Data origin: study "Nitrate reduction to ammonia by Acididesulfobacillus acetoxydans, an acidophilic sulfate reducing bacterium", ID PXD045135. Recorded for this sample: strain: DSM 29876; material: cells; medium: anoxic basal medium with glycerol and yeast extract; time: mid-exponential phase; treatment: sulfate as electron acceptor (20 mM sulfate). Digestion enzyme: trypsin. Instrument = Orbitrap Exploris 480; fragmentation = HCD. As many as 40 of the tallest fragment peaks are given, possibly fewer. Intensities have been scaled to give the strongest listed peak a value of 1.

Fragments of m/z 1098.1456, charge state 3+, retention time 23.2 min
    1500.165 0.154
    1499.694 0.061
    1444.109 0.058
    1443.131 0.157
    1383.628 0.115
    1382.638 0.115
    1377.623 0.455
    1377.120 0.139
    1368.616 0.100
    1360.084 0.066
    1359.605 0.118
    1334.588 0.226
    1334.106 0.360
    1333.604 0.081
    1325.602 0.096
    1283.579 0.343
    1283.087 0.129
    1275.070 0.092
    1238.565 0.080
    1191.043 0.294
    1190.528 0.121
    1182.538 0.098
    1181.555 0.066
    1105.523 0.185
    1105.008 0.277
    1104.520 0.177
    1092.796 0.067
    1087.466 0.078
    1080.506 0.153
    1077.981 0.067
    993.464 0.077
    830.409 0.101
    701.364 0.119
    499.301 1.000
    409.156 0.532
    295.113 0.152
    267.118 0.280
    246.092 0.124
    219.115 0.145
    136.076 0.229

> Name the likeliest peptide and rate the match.
- YMNMSTGQGDSRGPWNQGSGTSYESDPNLR | 99%

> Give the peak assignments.
499.301 = y4; 701.364 = y6; 830.409 = y7; 993.464 = y8; 1080.506 = y9; 1181.555 = y10; 1238.565 = y11; 1325.602 = y12; 1382.638 = y13; 1104.520 = y20^2; 1190.528 = y22^2; 1283.087 = y24^2; 1333.604 = y25^2; 1377.120 = y26^2; 295.113 = b2; 409.156 = b3; 1368.616 = y26-17^2; 267.118 = a2; 246.092 = int MN; 136.076 = Imm-Y; 1283.579 = y24^2 M+1

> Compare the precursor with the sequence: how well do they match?
Expected m/z 1098.1388; deviation +6.2 ppm.

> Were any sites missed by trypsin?
1, after R12.